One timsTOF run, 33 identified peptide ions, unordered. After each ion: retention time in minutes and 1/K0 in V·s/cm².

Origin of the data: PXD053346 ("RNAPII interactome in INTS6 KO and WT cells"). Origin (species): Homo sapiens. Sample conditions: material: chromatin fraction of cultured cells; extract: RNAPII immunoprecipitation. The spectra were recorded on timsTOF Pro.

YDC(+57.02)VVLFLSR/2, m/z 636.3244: 35.3 min, 1/K0 0.920
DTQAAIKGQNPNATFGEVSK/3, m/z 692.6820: 17.3 min, 1/K0 0.861
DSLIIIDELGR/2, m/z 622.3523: 37.5 min, 1/K0 0.902
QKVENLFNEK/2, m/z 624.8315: 16.0 min, 1/K0 0.904
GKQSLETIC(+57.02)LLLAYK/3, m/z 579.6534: 35.0 min, 1/K0 0.827
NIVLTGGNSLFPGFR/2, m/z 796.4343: 37.8 min, 1/K0 1.020
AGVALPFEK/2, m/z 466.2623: 26.1 min, 1/K0 0.779
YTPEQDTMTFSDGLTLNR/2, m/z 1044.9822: 30.5 min, 1/K0 1.167
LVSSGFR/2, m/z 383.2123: 12.9 min, 1/K0 0.707
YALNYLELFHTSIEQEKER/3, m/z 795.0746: 34.1 min, 1/K0 0.998
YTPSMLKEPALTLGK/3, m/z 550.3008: 26.4 min, 1/K0 0.789
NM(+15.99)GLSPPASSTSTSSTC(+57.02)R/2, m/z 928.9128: 12.6 min, 1/K0 1.089
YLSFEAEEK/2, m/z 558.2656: 20.2 min, 1/K0 0.900
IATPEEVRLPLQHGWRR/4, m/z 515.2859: 22.3 min, 1/K0 0.810
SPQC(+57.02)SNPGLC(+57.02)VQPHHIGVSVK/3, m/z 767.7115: 17.4 min, 1/K0 0.888
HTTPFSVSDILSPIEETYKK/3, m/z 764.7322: 34.9 min, 1/K0 0.988
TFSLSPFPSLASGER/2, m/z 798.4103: 35.8 min, 1/K0 1.007
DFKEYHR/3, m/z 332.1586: 8.0 min, 1/K0 0.642
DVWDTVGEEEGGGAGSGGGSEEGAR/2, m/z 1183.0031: 23.9 min, 1/K0 1.151
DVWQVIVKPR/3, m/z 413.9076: 28.2 min, 1/K0 0.741
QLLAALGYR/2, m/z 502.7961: 24.6 min, 1/K0 0.824
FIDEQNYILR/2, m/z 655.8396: 26.6 min, 1/K0 0.935
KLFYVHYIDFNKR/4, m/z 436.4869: 23.4 min, 1/K0 0.760
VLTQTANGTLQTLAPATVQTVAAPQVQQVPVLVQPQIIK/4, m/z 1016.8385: 41.9 min, 1/K0 1.189
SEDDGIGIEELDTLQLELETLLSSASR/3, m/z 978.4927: 43.0 min, 1/K0 1.094
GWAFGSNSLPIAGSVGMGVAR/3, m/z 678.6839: 38.7 min, 1/K0 0.976
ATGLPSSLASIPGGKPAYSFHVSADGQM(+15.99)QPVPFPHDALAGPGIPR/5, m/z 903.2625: 33.0 min, 1/K0 1.039
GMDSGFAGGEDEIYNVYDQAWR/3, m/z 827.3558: 37.3 min, 1/K0 0.983
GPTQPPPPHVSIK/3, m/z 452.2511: 14.0 min, 1/K0 0.741
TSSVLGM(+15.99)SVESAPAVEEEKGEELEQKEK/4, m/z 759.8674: 21.4 min, 1/K0 0.991
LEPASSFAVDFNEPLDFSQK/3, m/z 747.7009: 38.6 min, 1/K0 0.935
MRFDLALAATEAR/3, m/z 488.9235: 29.3 min, 1/K0 0.794
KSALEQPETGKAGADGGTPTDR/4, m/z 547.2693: 9.2 min, 1/K0 0.816